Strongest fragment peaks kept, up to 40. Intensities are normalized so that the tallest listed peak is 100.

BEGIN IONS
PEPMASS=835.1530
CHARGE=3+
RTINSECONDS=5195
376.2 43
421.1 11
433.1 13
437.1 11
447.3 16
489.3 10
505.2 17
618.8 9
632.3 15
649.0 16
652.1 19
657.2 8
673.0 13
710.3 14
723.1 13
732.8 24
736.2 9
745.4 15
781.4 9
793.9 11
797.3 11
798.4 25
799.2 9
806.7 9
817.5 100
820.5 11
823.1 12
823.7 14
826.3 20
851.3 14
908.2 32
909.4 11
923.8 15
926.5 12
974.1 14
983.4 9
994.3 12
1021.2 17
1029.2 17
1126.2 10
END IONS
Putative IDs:
1) (tmt)-MLLLGLLQAGGSVLGQAM(ox)EK(tmt) | 99%
Modified residues: a TMT 6/10/11-plex tag on the N-terminus, oxidation on M18 and a TMT 6/10/11-plex tag on K20
Mass error: +2.1 ppm
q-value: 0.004
Species: Homo sapiens
Measured neutral mass: 2502.437 Da
Peptide ends: one end was not made by the enzyme
Order taken from the database: M1-L6, Q8-G11, S12-V13
What each peak is:
- y(1)+, 376.2
- y(2)+, 505.2
- b(11)++, 649.0
- y(3)+, 652.1
- y(4)+, 723.1
- b(13)-H2O++, 732.8
- b(14)++, 798.4
- y(14)++, 817.5
- y(5)+, 851.3
- y(6)+, 908.2
- y(6)+ 13C, 909.4
- b(17)++, 926.5
- b(7)+, 983.4
- y(7)+, 1021.2

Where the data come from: Sample origin: Homo sapiens. Sample conditions: material: cells (streptavidin-enriched proximity-labeled proteins); genotype: doxycycline-inducible AT1R-APEX overexpression; extract: biotin-streptavidin enrichment; method: TMT multiplexed labeling, Orbitrap. Peptides were produced with trypsin as the protease. How were the ions fragmented? By CID. Fragment m/z values are accurate only to about 0.5.